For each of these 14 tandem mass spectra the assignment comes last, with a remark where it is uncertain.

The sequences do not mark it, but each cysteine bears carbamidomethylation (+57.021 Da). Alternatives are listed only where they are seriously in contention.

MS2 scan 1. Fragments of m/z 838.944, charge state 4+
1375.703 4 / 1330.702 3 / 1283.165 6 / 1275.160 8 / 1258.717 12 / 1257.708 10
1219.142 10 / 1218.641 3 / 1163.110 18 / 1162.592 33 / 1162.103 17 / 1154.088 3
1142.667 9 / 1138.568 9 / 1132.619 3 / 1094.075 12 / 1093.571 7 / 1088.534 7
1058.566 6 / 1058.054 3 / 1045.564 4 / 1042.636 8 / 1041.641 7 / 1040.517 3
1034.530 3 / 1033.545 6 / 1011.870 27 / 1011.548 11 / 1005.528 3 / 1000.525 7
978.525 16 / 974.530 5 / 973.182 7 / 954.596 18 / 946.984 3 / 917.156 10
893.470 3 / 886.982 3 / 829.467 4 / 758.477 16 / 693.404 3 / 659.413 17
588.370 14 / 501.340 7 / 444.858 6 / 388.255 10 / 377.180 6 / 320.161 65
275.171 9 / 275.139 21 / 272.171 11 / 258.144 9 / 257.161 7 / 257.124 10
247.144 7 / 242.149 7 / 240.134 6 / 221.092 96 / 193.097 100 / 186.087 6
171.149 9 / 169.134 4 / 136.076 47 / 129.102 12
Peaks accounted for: 129.10 [y1-H2O], 136.08 [immonium Y], 186.09 [int GQ], 193.10 [a2], 221.09 [b2], 242.15 [int LQ], 257.12 [int GQA], 257.16 [y2-H2O], 258.14 [y2-NH3], 275.17 [y2], 320.16 [b3], 388.26 [y3], 501.34 [y4], 588.37 [y5], 659.41 [y6], 693.40 [y13 2+], 758.48 [y7], 829.47 [y16 2+], 954.60 [y9], 978.53 [y28 3+], 1000.53 [y19 2+], 1011.55 [y29 3+], 1041.64 [y10], 1042.64 [y10 isotope], 1058.05 [y20 2+], 1093.57 [y21 2+], 1094.08 [y21 2+ isotope], 1142.67 [y11], 1162.10 [y22 2+], 1218.64 [y23 2+], 1219.14 [y23 2+ isotope], 1257.71 [y12], 1258.72 [y12 isotope], 1330.70 [y25-NH3 2+]
Likeliest peptide: GYVVGQALQLHADVENQSGKDTSPVVASLLQK picked at isotope +1 (strong)
Monoisotopic mass: 3350.7470 Da; Cleavages seen: 20 of 31; From protein: Arrestin domain-containing protein 1 (ARRDC1, Q8N5I2); Protein positions: 176-207; Organism: Homo sapiens

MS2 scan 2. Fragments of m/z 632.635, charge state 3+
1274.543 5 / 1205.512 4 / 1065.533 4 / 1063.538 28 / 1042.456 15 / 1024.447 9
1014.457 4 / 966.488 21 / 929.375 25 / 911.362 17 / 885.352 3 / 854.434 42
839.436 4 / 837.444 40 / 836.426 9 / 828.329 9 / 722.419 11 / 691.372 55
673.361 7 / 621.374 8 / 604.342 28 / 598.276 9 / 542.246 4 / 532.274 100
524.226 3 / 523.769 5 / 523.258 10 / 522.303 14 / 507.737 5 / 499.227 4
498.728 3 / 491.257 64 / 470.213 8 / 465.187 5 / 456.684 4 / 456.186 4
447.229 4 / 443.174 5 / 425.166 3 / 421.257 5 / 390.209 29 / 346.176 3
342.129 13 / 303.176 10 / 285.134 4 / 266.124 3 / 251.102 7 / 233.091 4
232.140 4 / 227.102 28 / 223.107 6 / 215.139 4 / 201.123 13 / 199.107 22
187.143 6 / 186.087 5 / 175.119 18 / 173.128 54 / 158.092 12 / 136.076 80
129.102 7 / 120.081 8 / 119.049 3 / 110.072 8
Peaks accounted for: 110.07 [immonium H], 120.08 [immonium F], 136.08 [immonium Y], 158.09 [a2], 175.12 [y1], 186.09 [b2], 187.14 [int TI-CO], 215.14 [int TI], 223.11 [int YS-CO], 232.14 [y2], 233.09 [int YS-H2O], 251.10 [int YS], 266.12 [int HQ], 285.13 [int FH], 303.18 [y3], 390.21 [y4], 456.19 [b8-H2O 2+], 456.68 [b8-H2O 2+ isotope], 465.19 [b8 2+], 470.21 [b4], 491.26 [y5], 598.28 [b5], 604.34 [y6], 673.36 [y7-H2O], 691.37 [y7], 828.33 [b7], 836.43 [y8-H2O], 854.43 [y8], 911.36 [b8-H2O], 929.38 [b8], 1014.46 [a9], 1024.45 [b9-H2O], 1042.46 [b9], 1205.51 [b10], 1274.54 [b11-H2O]
Likeliest peptide: NAFHQN[Deamidated]DTIYSLTSAGR (moderate); alternatively NAFHENDTIYSLTSAGR (very weak)
Probably mixed in: SIPEDTVTFVR/2 at m/z 632.33, with 201.12 [b2], 421.26 [y3], 522.30 [y4], 542.25 [b5], 621.37 [y5], 722.42 [y6], 837.44 [y7], 966.49 [y8], 1063.54 [y9]

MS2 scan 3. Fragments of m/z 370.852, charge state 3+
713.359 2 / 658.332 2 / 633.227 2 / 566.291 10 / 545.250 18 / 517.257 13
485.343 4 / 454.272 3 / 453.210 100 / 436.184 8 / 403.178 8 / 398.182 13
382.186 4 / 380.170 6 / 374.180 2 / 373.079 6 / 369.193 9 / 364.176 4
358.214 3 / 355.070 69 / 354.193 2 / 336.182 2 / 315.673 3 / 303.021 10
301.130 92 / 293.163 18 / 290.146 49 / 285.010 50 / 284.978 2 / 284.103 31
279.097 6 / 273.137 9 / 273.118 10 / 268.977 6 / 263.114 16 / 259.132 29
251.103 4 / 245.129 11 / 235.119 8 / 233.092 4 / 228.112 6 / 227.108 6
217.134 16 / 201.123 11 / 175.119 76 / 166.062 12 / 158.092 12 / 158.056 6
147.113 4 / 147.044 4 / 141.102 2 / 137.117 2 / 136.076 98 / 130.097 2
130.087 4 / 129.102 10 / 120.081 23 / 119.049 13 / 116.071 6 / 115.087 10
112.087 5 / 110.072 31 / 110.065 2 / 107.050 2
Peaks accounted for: 110.07 [immonium H], 112.09 [immonium R-NH3], 120.08 [immonium F], 136.08 [immonium Y], 158.09 [y1-NH3], 175.12 [y1], 217.13 [int PF-CO], 227.11 [y3 2+], 235.12 [int HP], 245.13 [int PF], 251.10 [int YD-CO], 273.12 [y2-NH3], 273.14 [a2], 279.10 [int YD], 290.15 [y2], 301.13 [b2], 358.21 [int PFL], 380.17 [b3-H2O], 382.19 [int HPF], 398.18 [b3], 436.18 [y3-NH3], 453.21 [y3], 517.26 [a4], 545.25 [b4], 566.29 [y4], 658.33 [b5], 713.36 [y5]
Likeliest peptide: YHPFLYDR (very strong)
Monoisotopic mass: 1109.5294 Da; Cleavages seen: 6 of 7; From protein: Structural maintenance of chromosomes flexible hinge domain-containing protein 1 (SMCHD1, A6NHR9); Protein positions: 429-436; Organism: Homo sapiens

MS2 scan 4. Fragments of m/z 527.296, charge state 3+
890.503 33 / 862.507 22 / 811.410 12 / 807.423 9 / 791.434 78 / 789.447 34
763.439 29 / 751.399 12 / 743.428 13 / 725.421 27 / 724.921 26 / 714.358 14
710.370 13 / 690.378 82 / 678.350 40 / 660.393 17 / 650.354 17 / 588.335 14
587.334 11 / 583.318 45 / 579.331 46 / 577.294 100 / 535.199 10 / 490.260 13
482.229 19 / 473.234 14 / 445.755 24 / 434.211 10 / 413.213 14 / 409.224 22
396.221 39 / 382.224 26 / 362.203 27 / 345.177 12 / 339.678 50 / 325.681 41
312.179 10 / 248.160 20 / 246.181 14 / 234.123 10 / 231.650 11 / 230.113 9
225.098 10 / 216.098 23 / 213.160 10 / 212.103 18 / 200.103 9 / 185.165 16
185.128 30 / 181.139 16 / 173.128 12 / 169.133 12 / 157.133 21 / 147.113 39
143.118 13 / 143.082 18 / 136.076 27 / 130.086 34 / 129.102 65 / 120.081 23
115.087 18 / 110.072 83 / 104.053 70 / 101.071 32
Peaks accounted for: 101.07 [immonium Q], 104.05 [immonium M], 110.07 [immonium H], 129.10 [y1-H2O], 130.09 [y1-NH3], 147.11 [y1], 185.17 [int VL-CO], 213.16 [int VL], 216.10 [int SQ], 248.16 [y2], 339.68 [b6 2+], 345.18 [y3-NH3], 362.20 [y3], 396.22 [b7 2+], 445.76 [b8 2+], 473.23 [y4-NH3], 482.23 [b4], 490.26 [y4], 577.29 [y5], 650.35 [a6], 678.35 [b6], 690.38 [y6], 724.92 [y13 2+], 725.42 [y13 2+ isotope], 763.44 [a7], 789.45 [y7], 791.43 [b7], 862.51 [a8], 890.50 [b8]
Likeliest peptide: MGHRPVLVLSQNTK (very strong)
Monoisotopic mass: 1578.8664 Da; Cleavages seen: 10 of 13; From protein: T-complex protein 1 subunit gamma (CCT3, P49368); Protein positions: 2-15; Organism: Homo sapiens

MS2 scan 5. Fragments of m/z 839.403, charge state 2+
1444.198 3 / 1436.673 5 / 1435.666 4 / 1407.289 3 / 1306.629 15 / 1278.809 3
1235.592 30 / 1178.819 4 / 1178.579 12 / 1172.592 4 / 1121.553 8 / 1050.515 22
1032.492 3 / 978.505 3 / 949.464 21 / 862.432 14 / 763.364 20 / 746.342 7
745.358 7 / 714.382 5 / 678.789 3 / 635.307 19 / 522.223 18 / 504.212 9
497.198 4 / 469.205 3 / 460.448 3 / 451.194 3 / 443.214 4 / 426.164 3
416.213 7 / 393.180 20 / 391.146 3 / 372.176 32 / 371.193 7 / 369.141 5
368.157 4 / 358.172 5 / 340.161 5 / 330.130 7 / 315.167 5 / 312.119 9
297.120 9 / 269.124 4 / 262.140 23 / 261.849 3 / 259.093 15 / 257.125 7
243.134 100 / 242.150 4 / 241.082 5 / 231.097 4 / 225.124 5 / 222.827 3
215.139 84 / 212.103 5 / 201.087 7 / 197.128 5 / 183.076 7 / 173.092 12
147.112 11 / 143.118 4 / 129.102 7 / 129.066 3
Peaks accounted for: 129.07 [int AG], 129.10 [y1-H2O], 147.11 [y1], 173.09 [int AT], 183.08 [int EA-H2O], 201.09 [int EA], 215.14 [a2], 225.12 [b2-H2O], 231.10 [int EE-CO], 241.08 [int EE-H2O], 242.15 [int QI], 243.13 [b2], 257.13 [int AGGA], 259.09 [int EE], 262.14 [y2], 312.12 [int EEA-H2O], 315.17 [int SVQ], 330.13 [int EEA], 371.19 [int QIE], 372.18 [b3], 393.18 [y3], 416.21 [int TSVQ], 443.21 [b4], 504.21 [y4-H2O], 522.22 [y4], 635.31 [y5], 745.36 [y6-H2O], 746.34 [y6-NH3], 763.36 [y6], 862.43 [y7], 949.46 [y8], 1050.52 [y9], 1121.55 [y10], 1178.58 [y11], 1235.59 [y12], 1306.63 [y13], 1435.67 [y14], 1436.67 [y14 isotope]
Likeliest peptide: LEEAGGATSVQIEMN[Deamidated]K (very strong)
Monoisotopic mass: 1676.7927 Da; Cleavages seen: 14 of 15

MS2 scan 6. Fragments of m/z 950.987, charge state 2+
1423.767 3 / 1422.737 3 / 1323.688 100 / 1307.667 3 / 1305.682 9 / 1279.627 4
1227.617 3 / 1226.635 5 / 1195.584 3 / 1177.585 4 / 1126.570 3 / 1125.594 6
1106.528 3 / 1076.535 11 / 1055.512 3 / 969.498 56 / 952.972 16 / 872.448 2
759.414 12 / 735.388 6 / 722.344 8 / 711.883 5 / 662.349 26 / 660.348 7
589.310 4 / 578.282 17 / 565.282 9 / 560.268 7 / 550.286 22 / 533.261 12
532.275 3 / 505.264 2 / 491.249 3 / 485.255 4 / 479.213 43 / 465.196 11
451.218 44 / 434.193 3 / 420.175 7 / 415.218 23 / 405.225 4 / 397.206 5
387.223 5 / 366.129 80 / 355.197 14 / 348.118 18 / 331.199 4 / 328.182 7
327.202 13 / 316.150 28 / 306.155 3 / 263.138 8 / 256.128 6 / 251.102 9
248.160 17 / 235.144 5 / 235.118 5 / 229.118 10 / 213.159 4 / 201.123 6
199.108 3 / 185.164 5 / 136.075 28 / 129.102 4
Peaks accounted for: 129.10 [y1-H2O], 136.08 [immonium Y], 185.16 [int LV-CO], 199.11 [int PT], 201.12 [int VT], 213.16 [int LV], 229.12 [int DL], 235.12 [int PH], 248.16 [y2], 251.10 [b2], 256.13 [int PTG], 306.16 [int PHA], 316.15 [int SDL], 348.12 [b3-H2O], 355.20 [int VPTG], 366.13 [b3], 405.23 [int VPHA], 415.22 [int SDLV], 451.22 [a4], 479.21 [b4], 485.26 [y9 2+], 550.29 [a5], 560.27 [b5-H2O], 565.28 [y5], 578.28 [b5], 589.31 [int PTGVPH], 662.35 [y13 2+], 711.88 [y14 2+], 735.39 [y7], 759.41 [y15-H2O 2+], 872.45 [y8], 969.50 [y9], 1125.59 [y11], 1226.64 [y12], 1305.68 [y13-H2O], 1323.69 [y13]
Likeliest peptide: YSDLVPTGVPHAVTTDTK (very strong)
Monoisotopic mass: 1899.9578 Da; Cleavages seen: 11 of 17; From protein: Cytochrome P450 2C8 (CYP2C8, P10632); Protein positions: 358-375; Organism: Homo sapiens

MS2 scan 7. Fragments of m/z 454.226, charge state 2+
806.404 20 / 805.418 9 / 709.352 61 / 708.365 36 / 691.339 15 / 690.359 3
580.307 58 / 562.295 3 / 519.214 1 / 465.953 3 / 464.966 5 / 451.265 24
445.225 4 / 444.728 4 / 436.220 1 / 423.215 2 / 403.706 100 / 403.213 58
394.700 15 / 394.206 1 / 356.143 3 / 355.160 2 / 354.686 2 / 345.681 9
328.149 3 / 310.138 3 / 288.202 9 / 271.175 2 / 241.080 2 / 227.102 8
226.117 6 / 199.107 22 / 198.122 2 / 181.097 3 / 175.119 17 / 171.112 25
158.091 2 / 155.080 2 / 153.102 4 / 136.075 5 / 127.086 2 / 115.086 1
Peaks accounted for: 136.08 [immonium Y], 158.09 [y1-NH3], 171.11 [a2], 175.12 [y1], 181.10 [b2-H2O], 199.11 [b2], 227.10 [int PQ[Deamidated]], 271.18 [y2-NH3], 288.20 [y2], 310.14 [b3-H2O], 328.15 [b3], 356.14 [int PQ[Deamidated]E], 394.70 [y6-H2O 2+], 403.71 [y6 2+], 445.23 [precursor-H2O 2+], 451.27 [y3], 562.30 [y4-H2O], 580.31 [y4], 691.34 [y5-H2O], 709.35 [y5], 806.40 [y6]
Likeliest peptide: TPQ[Deamidated]EYLR (moderate); alternatively TPQEYLR picked at isotope +1 (very weak)
Deamidation and a 13C precursor both add about 1 Da.
From protein: Gem-associated protein 2 (GEMIN2, O14893); Protein positions: 48-54; Organism: Homo sapiens

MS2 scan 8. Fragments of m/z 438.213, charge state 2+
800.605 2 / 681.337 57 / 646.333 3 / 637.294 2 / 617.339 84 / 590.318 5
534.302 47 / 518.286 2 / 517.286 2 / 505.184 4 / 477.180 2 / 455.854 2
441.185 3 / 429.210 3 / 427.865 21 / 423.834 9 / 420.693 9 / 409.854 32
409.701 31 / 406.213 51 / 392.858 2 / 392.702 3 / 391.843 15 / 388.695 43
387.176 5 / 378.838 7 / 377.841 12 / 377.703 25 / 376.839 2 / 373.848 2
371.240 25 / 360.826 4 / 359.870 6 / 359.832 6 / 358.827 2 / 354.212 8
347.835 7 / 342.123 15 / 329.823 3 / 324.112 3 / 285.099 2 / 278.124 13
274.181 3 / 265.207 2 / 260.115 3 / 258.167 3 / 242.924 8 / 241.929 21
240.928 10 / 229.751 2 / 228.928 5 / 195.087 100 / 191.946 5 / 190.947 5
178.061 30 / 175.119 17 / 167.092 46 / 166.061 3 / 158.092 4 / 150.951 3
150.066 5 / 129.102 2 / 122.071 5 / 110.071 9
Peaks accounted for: 110.07 [immonium H], 158.09 [y1-NH3], 167.09 [a2], 175.12 [y1], 195.09 [b2], 278.12 [b3-CH4SO], 285.10 [int HM[Oxidation]], 324.11 [b3-H2O], 342.12 [b3], 354.21 [y3-NH3], 371.24 [y3], 377.70 [y6-CH4SO 2+], 406.21 [precursor-CH4SO 2+], 409.70 [y6 2+], 429.21 [precursor-H2O 2+], 441.19 [b4-CH4SO], 505.18 [b4], 534.30 [y4], 617.34 [y5-CH4SO], 681.34 [y5]
Likeliest peptide: GHM[Oxidation]YPVR (very strong)
Monoisotopic mass: 874.4120 Da; Cleavages seen: 5 of 6; From protein: P-selectin glycoprotein ligand 1 (SELPLG, Q14242); Protein positions: 349-355; Organism: Homo sapiens

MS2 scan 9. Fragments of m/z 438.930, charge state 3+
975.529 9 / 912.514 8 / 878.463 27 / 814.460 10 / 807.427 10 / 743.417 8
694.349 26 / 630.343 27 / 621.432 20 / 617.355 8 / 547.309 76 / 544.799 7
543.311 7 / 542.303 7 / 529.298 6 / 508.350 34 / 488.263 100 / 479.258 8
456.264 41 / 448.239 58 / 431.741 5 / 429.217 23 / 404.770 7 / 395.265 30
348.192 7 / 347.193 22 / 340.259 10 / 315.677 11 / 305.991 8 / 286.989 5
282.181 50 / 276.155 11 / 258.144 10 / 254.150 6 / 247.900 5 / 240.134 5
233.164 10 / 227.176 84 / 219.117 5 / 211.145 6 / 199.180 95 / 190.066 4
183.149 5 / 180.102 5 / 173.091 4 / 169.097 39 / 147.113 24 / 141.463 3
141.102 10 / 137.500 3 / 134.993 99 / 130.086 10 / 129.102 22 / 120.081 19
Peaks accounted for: 129.10 [y1-H2O], 130.09 [y1-NH3], 141.10 [int PA-CO], 147.11 [y1], 169.10 [int PA], 173.09 [int TA], 183.15 [int IP-CO], 199.18 [a2], 211.15 [int IP], 227.18 [b2], 258.14 [y2-H2O], 276.16 [y2], 282.18 [int IPA], 340.26 [b3], 347.19 [y3], 395.27 [int LIPA], 429.22 [int PALM[Oxidation]], 448.24 [y4], 456.26 [y9-CH4SO 2+], 479.26 [y9-H2O 2+], 488.26 [y9 2+], 508.35 [b5], 529.30 [y5-H2O], 544.80 [y10 2+], 547.31 [y5], 621.43 [b6], 630.34 [y6-CH4SO], 694.35 [y6], 807.43 [y7], 878.46 [y8], 975.53 [y9]
Likeliest peptide: ILIPALM[Oxidation]VTAEK (very strong)
Monoisotopic mass: 1313.7629 Da; Cleavages seen: 10 of 11; From protein: Bifunctional epoxide hydrolase 2 (EPHX2, P34913); Protein positions: 484-495; Organism: Homo sapiens

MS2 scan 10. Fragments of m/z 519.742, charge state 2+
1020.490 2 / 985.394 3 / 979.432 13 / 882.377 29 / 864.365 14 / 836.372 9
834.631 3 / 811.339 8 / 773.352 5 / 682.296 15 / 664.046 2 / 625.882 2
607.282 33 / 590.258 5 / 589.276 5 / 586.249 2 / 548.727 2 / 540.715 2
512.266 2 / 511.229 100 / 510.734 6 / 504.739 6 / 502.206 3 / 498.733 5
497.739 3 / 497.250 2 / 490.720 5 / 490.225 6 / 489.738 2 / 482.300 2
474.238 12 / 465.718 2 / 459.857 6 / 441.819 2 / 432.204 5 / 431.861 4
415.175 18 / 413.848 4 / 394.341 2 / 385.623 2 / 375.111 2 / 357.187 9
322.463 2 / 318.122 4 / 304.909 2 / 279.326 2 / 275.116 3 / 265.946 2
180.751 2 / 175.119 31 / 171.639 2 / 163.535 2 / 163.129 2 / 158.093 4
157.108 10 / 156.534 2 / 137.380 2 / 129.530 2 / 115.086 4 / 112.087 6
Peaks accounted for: 112.09 [immonium R-NH3], 157.11 [y1-H2O], 158.09 [y1-NH3], 175.12 [y1], 318.12 [y2-NH3], 357.19 [b3], 415.18 [y3-NH3], 432.20 [y3], 502.21 [y4-NH3], 510.73 [precursor-H2O 2+], 511.23 [precursor-NH3 2+], 589.28 [b5-H2O], 590.26 [b5-NH3], 607.28 [b5], 682.30 [y5], 811.34 [y6], 836.37 [a7], 864.37 [b7], 882.38 [y7]
Likeliest peptide: RAEYSPCR (very strong)
Monoisotopic mass: 1037.4713 Da; Cleavages seen: 5 of 7; From protein: Integrin alpha-IIb (ITGA2B, P08514); Protein positions: 171-178; Organism: Homo sapiens

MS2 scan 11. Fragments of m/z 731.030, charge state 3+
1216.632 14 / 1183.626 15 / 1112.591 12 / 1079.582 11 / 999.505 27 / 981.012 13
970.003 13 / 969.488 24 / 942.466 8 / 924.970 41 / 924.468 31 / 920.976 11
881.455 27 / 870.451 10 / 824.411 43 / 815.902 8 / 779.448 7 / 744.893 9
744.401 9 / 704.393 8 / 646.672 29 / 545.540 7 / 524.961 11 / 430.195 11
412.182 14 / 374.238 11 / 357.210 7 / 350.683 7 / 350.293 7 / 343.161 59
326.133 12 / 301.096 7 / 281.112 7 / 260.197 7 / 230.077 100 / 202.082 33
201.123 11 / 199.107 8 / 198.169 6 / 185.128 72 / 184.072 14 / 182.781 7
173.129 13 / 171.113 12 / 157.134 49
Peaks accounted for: 173.13 [int LS-CO], 201.12 [int LS], 202.08 [a2], 230.08 [b2], 260.20 [y2], 326.13 [b3-NH3], 343.16 [b3], 357.21 [y3-NH3], 374.24 [y3], 412.18 [b4-H2O], 430.20 [b4], 744.40 [y13 2+], 815.90 [y14-NH3 2+], 824.41 [y14 2+], 924.47 [y16 2+], 924.97 [y16 2+ isotope], 981.01 [y17 2+], 1079.58 [y9], 1216.63 [y10]
Likeliest peptide: NDLSICGTLHSVDQYLNIK picked at isotope +1 (strong)
Monoisotopic mass: 2189.0787 Da; Cleavages seen: 9 of 18; From protein: U6 snRNA-associated Sm-like protein LSm2 (LSM2, Q9Y333); Protein positions: 21-39; Organism: Homo sapiens

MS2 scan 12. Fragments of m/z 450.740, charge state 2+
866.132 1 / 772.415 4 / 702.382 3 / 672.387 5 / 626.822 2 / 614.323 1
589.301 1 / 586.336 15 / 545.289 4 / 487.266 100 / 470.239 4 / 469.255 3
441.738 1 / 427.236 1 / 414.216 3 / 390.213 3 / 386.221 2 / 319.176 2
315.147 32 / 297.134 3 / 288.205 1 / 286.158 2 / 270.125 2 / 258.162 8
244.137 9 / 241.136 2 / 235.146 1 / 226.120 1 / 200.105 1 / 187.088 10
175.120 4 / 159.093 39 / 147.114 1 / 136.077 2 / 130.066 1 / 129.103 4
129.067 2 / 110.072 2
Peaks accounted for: 129.07 [b2], 159.09 [immonium W], 175.12 [y1], 226.12 [int PAG], 244.14 [y5 2+], 258.16 [int WV-CO], 286.16 [int WV], 297.13 [b3-H2O], 315.15 [b3], 319.18 [y3], 386.22 [a4], 390.21 [y4], 414.22 [b4], 441.74 [precursor-H2O 2+], 469.26 [y5-H2O], 470.24 [y5-NH3], 487.27 [y5], 586.34 [y6], 772.42 [y7]
Likeliest peptide: GAWVPAGSR (very strong)
Monoisotopic mass: 899.4613 Da; Cleavages seen: 6 of 8; From protein: Innate immunity activator protein (INAVA, Q3KP66); Protein positions: 493-501; Organism: Homo sapiens

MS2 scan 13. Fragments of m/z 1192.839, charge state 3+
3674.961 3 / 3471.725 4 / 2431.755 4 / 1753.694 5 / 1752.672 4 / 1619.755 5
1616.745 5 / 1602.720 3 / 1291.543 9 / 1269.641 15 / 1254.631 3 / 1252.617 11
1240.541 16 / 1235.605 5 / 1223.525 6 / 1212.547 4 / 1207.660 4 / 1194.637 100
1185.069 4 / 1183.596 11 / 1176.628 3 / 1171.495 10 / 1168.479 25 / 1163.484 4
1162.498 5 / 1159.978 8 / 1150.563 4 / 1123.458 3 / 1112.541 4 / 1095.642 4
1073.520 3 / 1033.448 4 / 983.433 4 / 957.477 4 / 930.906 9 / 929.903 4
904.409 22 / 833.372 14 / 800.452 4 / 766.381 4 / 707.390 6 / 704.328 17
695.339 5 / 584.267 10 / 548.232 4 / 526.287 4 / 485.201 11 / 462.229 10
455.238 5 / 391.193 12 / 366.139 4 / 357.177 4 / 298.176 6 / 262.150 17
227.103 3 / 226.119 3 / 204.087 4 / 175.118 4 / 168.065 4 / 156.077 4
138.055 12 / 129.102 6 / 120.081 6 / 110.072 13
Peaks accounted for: 175.12 [y1], 262.15 [y2], 391.19 [y3], 462.23 [y4], 485.20 [int PSGNE], 584.27 [int PSGNEV], 704.33 [y6], 833.37 [y7], 904.41 [y8], 1033.45 [y9], 1123.46 [b12-H2O], 1162.50 [y10], 1168.48 [y21 2+], 1212.55 [a13], 1223.53 [b13-NH3], 1240.54 [b13], 1291.54 [y11]
Likeliest peptide: QEPEVNGGSGDAVPSGNEVSENMEEEAENQAESR picked at isotope +1 (strong)
Monoisotopic mass: 3574.4874 Da; Cleavages seen: 11 of 33; From protein: Nuclear autoantigenic sperm protein (NASP, P49321); Protein positions: 737-770; Organism: Homo sapiens

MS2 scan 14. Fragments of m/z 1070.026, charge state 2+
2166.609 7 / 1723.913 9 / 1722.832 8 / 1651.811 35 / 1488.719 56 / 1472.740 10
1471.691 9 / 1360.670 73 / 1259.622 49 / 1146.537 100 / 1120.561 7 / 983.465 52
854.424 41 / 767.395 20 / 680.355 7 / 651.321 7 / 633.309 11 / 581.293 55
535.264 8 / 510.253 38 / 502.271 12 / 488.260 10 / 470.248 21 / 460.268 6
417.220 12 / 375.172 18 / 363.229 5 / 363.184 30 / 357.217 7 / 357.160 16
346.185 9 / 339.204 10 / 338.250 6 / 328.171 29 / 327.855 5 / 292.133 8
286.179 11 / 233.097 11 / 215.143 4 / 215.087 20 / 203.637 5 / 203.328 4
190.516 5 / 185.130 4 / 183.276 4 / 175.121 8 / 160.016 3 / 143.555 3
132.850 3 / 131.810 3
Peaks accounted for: 175.12 [y1], 185.13 [int IA], 215.09 [b2-H2O], 215.14 [int TI], 233.10 [b2], 286.18 [int TIA], 292.13 [int YQ], 328.17 [b3-H2O], 346.19 [b3], 357.22 [int TIAA], 363.18 [y3], 417.22 [b4], 470.25 [b5-H2O], 488.26 [b5], 510.25 [y4], 581.29 [y5], 633.31 [b6-H2O], 651.32 [b6], 680.36 [y6], 767.40 [y7], 854.42 [y8], 983.47 [y9], 1146.54 [y10], 1259.62 [y11], 1360.67 [y12], 1471.69 [y13-NH3], 1488.72 [y13], 1651.81 [y14], 1722.83 [y15]
Likeliest peptide: MTIAAYQTLYESSVAFGMR (very strong)
Monoisotopic mass: 2138.0176 Da; Cleavages seen: 16 of 18; From protein: Axonemal dynein light intermediate polypeptide 1 (DNALI1, O14645); Protein positions: 159-177; Organism: Homo sapiens

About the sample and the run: The sample material stems from Homo sapiens. Proteolysis was carried out with trypsin. Peptide fragmentation: HCD.